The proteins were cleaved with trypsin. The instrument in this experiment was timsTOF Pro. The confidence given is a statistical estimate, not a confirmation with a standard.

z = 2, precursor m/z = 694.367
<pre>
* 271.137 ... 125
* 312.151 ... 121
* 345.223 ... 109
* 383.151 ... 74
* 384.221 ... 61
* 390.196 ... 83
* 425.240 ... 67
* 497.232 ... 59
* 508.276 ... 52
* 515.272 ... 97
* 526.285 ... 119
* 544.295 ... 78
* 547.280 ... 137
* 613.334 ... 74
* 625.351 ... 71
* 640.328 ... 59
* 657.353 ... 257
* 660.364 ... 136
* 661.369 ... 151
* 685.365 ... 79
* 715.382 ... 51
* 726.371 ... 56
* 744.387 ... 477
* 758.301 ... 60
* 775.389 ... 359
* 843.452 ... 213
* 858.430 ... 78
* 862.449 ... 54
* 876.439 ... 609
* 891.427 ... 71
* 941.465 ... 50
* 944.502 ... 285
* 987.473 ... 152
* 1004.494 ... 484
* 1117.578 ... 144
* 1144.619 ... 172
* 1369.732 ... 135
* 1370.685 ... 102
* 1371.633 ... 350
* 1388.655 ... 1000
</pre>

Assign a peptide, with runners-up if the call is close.
VGNLQTDLSDGLR 90%

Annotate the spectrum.
345.22 [y3], 547.28 [y5], 660.36 [y6], 775.39 [y7], 876.44 [y8], 1004.49 [y9], 1117.58 [y10], 271.14 [b3], 384.22 [b4], 858.43 [y8-H2O], 987.47 [y9-NH3]

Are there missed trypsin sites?
Zero missed sites.

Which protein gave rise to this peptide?
Filamin A (flna, A0A8C9Z0G5, Sander lucioperca), residues 65 to 77.

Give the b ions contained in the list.
b3 and b4.

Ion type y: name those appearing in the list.
y3, y5, y6, y7, y8, y9 and y10.